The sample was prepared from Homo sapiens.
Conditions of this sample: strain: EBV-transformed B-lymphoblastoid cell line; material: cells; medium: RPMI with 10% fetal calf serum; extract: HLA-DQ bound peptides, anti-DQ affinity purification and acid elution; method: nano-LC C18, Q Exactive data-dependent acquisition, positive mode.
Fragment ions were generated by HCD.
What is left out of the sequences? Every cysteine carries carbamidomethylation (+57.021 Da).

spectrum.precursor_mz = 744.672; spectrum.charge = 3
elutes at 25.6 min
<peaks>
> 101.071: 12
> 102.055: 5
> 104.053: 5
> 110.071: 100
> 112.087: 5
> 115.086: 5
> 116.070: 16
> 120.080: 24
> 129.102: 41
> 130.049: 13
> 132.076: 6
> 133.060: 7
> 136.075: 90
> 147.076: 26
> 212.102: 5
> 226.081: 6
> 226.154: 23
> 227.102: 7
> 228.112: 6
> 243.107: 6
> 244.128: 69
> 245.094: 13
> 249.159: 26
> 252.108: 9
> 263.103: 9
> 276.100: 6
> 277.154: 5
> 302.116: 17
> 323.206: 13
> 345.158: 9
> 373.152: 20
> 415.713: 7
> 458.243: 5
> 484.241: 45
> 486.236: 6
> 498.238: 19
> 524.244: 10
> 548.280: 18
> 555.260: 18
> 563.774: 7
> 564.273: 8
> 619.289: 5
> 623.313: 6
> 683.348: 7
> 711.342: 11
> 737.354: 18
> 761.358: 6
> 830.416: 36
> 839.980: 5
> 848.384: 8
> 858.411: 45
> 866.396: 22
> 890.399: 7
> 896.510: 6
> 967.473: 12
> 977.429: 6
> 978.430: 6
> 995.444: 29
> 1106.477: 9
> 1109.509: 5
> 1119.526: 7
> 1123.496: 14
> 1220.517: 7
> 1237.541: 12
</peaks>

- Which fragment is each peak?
  524.244 (y4+), 623.313 (y5+ +V), 737.354 (y6+ +N), 866.396 (y7+ +E), 995.444 (y8+ +E), 1123.496 (y9+ +Q), 1237.541 (y10+ +N), 978.430 (y15++), 277.154 (b2+ +YL), 548.280 (b4+ +DR), 711.342 (b5+ +Y), 858.411 (b6+ +F), 498.238 (b7++ +H), 1109.509 (b8+ +N), 555.260 (b8++), 619.289 (b9++ +Q), 848.384 (y7-H2O+), 977.429 (y8-H2O+), 1106.477 (y9-NH3+), 1220.517 (y10-NH3+), 249.159 (a2+), 683.348 (a5+), 830.416 (a6+), 243.107 (int. NQ), 252.108 (int. HN), 263.103 (int. FD), 101.071 (immonium Q), 102.055 (immonium E), 110.071 (immonium H), 112.087 (immonium R-NH3), 120.080 (immonium F), 136.075 (immonium Y)

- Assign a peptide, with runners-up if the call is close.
  YLDRYFHNQEENVRFDS
Conf.: very strong